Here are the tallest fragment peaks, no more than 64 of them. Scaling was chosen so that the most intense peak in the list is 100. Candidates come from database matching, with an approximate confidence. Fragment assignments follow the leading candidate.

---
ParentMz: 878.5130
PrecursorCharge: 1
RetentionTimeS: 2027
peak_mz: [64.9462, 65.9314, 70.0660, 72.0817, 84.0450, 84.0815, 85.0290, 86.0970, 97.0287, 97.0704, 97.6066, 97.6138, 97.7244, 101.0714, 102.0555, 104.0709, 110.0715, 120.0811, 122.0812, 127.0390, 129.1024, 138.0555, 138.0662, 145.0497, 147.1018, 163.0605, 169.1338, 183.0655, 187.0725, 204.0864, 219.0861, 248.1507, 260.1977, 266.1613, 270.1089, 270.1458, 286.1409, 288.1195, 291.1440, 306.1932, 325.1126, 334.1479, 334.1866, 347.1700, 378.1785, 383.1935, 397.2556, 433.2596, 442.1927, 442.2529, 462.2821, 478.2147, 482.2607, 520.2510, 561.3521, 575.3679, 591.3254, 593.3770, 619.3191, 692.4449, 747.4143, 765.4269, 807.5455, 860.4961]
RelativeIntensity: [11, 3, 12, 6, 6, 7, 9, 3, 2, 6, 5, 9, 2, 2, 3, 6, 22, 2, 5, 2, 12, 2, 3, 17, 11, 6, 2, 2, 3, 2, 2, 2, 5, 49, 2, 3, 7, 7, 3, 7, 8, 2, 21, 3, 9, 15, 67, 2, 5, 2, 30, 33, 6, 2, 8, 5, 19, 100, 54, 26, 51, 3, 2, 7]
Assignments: imm P (70.0660), imm V (72.0817), imm E-H2O (84.0450), imm K-NH3 (84.0815), imm L/I (86.0970), imm E (102.0555), imm H (110.0715), b2 (187.0725), y2 (260.1977), int HK (266.1613), b3 (286.1409), int PVH (334.1866), b4 (383.1935), y3 (397.2556), int PVHK (462.2821), b5 (482.2607), a6 (591.3254), y5 (593.3770), b6 (619.3191), y6 (692.4449), b7 (747.4143), prec-H2O (860.4961)
Best hit: GEVPVHKL, 99%
Mods: none; Formula: C40H67N11O11; Theoretical neutral mass: 877.5022 Da; Share of listed intensity explained: 69%; Species: Homo sapiens

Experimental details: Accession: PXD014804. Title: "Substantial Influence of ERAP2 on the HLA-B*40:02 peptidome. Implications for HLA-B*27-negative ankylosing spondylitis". The sample was obtained from Homo sapiens. Conditions of this sample: strain: HMy2.C1R transfected with HLA-B*40:02; material: B lymphoblastoid cells; extract: HLA class I-bound peptides (W6/32 immunoaffinity, acid elution). Which protease was used? None; the peptides were measured undigested. Peptides were fragmented with HCD and the spectra were recorded on Q Exactive.